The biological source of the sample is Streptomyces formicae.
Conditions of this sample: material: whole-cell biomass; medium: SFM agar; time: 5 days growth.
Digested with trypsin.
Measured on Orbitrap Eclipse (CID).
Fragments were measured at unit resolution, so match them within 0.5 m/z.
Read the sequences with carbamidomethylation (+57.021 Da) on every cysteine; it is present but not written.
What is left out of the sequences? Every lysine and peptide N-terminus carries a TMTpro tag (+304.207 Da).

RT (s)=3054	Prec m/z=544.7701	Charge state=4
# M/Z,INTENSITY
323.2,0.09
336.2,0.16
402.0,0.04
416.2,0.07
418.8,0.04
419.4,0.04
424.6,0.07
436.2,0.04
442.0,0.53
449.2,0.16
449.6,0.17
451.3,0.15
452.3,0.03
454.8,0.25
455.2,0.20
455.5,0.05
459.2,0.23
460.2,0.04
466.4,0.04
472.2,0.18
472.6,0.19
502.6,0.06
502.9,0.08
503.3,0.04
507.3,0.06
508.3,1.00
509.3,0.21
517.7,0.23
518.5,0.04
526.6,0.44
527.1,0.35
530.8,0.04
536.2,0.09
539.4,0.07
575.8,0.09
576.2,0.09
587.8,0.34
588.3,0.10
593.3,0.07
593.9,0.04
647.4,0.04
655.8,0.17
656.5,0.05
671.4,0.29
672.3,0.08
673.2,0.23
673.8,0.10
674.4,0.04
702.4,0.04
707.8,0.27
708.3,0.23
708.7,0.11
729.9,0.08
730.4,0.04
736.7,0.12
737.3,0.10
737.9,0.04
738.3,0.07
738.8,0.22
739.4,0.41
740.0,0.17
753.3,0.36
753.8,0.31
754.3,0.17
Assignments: 451.3 is y1 +K; 508.3 is y2 +G; 671.4 is y3 +Y; 536.2 is b6++; 593.3 is b7++ +N; 753.3 is b9++ +CC; 673.2 is b8++ or a3; 452.3 is y1 iso1; 509.3 is y2 iso1; 672.3 is y3 iso1
Candidate sequences:
1) HCVQLENCCYGK (near certain, 99%)
Precursor mass error: -0.3 ppm | Share of listed intensity explained: 25% | Bond coverage: 5 of 11 | From protein: Glycosyl hydrolase family 109 protein (KY5_0521, A0A291Q1E4) | Protein positions: 204-215 | Taxon: Streptomyces formicae | Neutral mass: 2175.051 Da